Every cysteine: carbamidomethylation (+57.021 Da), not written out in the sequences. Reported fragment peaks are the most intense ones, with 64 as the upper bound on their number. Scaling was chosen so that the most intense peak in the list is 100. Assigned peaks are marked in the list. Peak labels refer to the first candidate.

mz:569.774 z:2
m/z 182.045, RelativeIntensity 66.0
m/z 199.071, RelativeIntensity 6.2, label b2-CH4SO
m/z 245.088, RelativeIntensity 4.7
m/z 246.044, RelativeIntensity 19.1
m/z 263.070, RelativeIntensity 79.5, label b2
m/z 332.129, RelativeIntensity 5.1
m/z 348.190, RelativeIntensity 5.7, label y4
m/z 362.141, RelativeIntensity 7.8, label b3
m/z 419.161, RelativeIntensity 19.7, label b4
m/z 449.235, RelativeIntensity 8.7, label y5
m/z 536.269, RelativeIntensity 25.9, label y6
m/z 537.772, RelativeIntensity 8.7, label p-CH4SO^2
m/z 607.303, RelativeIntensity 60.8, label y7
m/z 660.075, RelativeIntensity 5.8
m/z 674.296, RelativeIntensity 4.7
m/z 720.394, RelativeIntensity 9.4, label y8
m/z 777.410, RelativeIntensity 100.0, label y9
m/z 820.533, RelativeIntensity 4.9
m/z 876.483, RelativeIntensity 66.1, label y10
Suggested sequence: DM[+15.9949]VGIASTGSGK (prob. 99%)
PTMs: oxidation on M2
Chemical formula: C45H79N13O19S
Theoretical neutral mass: 1137.5336 Da
Share of listed intensity explained: 78%
Backbone bonds with an ion: 7 of 11
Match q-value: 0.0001
Order not shown by the fragments: D1-M2, G9-K12

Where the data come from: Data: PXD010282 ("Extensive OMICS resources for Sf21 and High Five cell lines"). Species in the dataset: Spodoptera frugiperda and Trichoplusia ni. Conditions of this sample: strain: High Five; material: cells; extract: tryptic peptides, high pH reversed-phase prefractionated; method: MaxQuant Andromeda peak list, HCD FTMS. Protein cleavage by trypsin. Fragment peaks have been charge-reduced to 1+ wherever their charge could be determined.